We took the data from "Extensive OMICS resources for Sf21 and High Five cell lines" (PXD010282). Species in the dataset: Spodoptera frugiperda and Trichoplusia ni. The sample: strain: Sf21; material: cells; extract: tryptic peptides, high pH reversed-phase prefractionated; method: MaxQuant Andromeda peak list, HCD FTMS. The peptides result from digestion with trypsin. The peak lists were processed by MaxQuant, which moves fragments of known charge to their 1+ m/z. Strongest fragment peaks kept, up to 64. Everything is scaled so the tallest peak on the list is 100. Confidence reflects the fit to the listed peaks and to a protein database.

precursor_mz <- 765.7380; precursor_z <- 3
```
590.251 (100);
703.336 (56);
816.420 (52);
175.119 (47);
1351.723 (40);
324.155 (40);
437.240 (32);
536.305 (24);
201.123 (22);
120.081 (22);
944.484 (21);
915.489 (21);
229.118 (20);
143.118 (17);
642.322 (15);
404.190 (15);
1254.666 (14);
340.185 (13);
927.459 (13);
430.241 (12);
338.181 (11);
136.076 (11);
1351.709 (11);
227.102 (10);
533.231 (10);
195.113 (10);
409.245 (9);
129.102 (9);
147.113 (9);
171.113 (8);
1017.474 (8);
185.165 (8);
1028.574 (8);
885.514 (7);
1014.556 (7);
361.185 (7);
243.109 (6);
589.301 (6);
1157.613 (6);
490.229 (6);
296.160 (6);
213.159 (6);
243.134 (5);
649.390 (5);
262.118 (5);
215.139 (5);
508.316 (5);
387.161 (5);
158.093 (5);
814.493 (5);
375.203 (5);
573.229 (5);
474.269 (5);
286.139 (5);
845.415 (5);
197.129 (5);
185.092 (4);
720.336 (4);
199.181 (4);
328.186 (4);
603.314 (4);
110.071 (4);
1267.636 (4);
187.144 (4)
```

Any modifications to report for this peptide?
The answer is no.

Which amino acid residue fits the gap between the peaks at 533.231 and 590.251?
The spacing of 57.020 matches glycine (G), whose residue mass is 57.021.

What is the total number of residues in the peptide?
Residues: 21.

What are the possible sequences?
{"VEVNFINGAPPELVLLGENDR": "secure, 99%"}

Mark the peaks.
m/z 175.119: y1 +R
m/z 404.190: y3 +ND
m/z 533.231: y4 +E
m/z 590.251: y5 +G
m/z 703.336: y6 +L
m/z 915.489: y8 +VL
m/z 1028.574: y9 +L
m/z 1157.613: y10 +E
m/z 1254.666: y11 +P
m/z 1351.723: y12 +P
m/z 229.118: b2 +VE
m/z 328.186: b3 +V
m/z 589.301: b5 +NF
m/z 816.420: b7 +IN
m/z 944.484: b9 +GA
m/z 1267.636: b12 +PPE
m/z 158.093: y1-NH3
m/z 387.161: y3-NH3
m/z 573.229: y5-NH3
m/z 927.459: b9-NH3
m/z 201.123: a2
m/z 143.118: int LG-CO
m/z 171.113: int LG
m/z 185.165: int LV-CO
m/z 195.113: int PP
m/z 213.159: int LV
m/z 215.139: int EL-CO
m/z 227.102: int PE
m/z 243.109: int NGA
m/z 243.134: int EL
m/z 262.118: int NF
m/z 324.155: int PPE
m/z 340.185: int PEL
m/z 361.185: int VNF
m/z 375.203: int NFI
m/z 437.240: int PPEL
m/z 474.269: int VNFI
m/z 490.229: int EVNF
m/z 536.305: int PPELV
m/z 649.390: int PPELVL
m/z 120.081: immonium F

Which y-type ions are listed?
y1, y3, y4, y5, y6, y8, y9, y10, y11 and y12.

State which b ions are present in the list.
b2, b3, b5, b7, b9 and b12.